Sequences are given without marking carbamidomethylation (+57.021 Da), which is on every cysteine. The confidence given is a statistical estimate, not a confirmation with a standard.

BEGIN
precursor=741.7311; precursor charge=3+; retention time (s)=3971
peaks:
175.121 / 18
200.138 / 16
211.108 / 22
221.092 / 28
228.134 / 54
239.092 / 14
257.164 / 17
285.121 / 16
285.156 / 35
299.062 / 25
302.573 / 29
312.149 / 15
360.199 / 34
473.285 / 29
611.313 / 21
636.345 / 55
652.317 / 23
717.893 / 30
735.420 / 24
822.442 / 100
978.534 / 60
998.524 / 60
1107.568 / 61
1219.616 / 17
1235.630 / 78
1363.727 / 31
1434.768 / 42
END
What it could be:
- VQGYLDLAKQEGVSVYLGGAR	99%
Modifications: none
Molecular formula: C99H159N27O31
Monoisotopic mass: 2222.1695 Da
Mass error: +0.9 ppm
Explained intensity: 83%
Cleavages seen: 13 of 20
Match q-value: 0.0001
From protein: aldehyde dehydrogenase (NAD(+)) (ASPBRDRAFT_33923, A0A1L9U790)
Protein's organism: Aspergillus brasiliensis
Observed mass: 2222.171 Da
Annotation: 822.442 y(8), 1235.630 y(12), 1107.568 y(11), 998.524 y(19)(2+), 978.534 y(10), 636.345 y(6), 228.134 b(2), 1434.768 y(14), 285.156 b(3), 360.199 y(4), 1363.727 y(13), 717.893 y(14)(2+), 473.285 y(5), 221.092 int GY, 735.420 y(7), 211.108 b(2)-17, 175.121 y(1), 257.164 a(3), 200.138 a(2)

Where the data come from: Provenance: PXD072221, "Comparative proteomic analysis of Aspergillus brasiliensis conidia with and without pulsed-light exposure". Taxonomy: Aspergillus brasiliensis CBS 101740. Sample details: strain: CBS 101740; material: conidia; treatment: pulsed light; dose: 1.24 J/cm2. The sample was digested using trypsin. The instrument used was Q Exactive HF.